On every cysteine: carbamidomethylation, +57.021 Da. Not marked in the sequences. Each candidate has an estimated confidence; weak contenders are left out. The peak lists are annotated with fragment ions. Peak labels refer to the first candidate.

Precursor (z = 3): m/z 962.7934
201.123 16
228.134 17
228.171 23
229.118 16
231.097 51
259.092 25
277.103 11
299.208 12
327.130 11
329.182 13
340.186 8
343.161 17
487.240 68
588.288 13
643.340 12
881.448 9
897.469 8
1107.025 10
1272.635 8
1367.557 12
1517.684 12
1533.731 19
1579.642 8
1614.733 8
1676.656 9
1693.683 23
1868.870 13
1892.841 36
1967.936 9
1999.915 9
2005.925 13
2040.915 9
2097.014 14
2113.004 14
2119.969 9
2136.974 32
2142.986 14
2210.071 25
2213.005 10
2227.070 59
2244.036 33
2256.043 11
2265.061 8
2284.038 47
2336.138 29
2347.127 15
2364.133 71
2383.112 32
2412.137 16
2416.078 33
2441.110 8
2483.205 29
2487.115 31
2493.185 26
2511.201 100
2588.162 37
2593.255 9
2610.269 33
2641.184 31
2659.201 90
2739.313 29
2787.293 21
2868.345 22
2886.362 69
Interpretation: not identified

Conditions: Species: Homo sapiens. The sample: strain: HEK 293T cells (expression host); material: purified recombinant Sgk3 protein; extract: GluC digest. The protein sample was treated with Glu-C for digestion. Instrument for these spectra: Q Exactive. Fragments with a clear isotope pattern were recalculated as singly charged ions.